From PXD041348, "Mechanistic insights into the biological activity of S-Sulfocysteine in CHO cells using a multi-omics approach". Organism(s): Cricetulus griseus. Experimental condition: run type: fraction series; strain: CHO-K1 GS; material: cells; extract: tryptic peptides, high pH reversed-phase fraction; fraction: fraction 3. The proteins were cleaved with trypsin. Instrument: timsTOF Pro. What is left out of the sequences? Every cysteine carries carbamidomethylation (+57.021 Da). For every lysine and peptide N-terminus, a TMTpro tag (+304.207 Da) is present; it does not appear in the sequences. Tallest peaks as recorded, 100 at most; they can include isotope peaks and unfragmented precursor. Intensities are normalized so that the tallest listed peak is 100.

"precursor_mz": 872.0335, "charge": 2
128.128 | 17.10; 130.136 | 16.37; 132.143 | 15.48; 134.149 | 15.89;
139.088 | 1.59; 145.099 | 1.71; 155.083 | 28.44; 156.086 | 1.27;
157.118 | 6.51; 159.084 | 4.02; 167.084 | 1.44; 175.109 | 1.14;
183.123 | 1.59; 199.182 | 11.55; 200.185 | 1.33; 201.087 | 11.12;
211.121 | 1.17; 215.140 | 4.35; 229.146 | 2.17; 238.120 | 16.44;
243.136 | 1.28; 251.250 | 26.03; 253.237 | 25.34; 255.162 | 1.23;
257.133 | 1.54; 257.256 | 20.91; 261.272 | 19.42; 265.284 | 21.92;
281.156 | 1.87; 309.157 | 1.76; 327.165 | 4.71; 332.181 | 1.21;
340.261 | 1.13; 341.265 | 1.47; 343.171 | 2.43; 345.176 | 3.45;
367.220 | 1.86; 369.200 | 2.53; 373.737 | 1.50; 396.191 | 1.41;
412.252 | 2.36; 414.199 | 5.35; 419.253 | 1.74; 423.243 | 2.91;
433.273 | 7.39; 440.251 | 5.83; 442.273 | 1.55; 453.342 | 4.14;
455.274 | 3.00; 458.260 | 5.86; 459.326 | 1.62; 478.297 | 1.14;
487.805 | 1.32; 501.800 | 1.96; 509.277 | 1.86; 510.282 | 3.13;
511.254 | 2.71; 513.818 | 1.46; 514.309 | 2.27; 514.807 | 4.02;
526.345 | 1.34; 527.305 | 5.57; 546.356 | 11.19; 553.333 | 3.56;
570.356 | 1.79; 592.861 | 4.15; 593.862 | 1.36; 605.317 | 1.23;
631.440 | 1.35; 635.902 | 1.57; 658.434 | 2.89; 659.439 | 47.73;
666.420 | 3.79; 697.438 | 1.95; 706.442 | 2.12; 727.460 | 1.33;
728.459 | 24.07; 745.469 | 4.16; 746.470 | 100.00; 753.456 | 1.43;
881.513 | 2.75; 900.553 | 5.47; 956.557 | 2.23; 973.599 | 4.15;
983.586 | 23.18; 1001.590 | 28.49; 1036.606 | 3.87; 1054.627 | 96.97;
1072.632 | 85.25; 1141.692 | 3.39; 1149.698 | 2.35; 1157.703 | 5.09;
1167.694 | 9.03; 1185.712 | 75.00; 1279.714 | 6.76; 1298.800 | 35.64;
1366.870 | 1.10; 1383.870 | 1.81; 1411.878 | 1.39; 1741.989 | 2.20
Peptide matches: {"QLLSPGTALILLEA": 0.99}
Formula: C74[13C]7H140N16[15N]2O23
Mass error: +0.6 ppm
Bond coverage: 10 of 13
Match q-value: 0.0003
Neutral mass: 1742.052 Da
Termini: one end was not made by the enzyme
Residues whose order the peaks leave open: P5-G6, L12-A14
Fragment annotation:
- 332.181: y3
- 433.273: b1
- 546.356: b2
- 659.439: b3
- 746.470: b4
- 900.553: b6
- 1001.590: b7
- 1072.632: b8
- 1185.712: b9
- 1298.800: b10
- 1411.878: b11
- 201.087: y2-H2O
- 728.459: b4-H2O
- 983.586: b7-H2O
- 1054.627: b8-H2O
- 1167.694: b9-H2O
- 631.440: a3
- 973.599: a7
- 155.083: internal PG
- 327.165: internal PGTA
- 340.261: internal LIL
- 440.251: internal PGTAL
- 453.342: internal LILL
- 553.333: internal PGTALI
- 128.128: reporter
- 130.136: reporter
- 132.143: reporter
- 134.149: reporter
- 156.086: internal PG iso1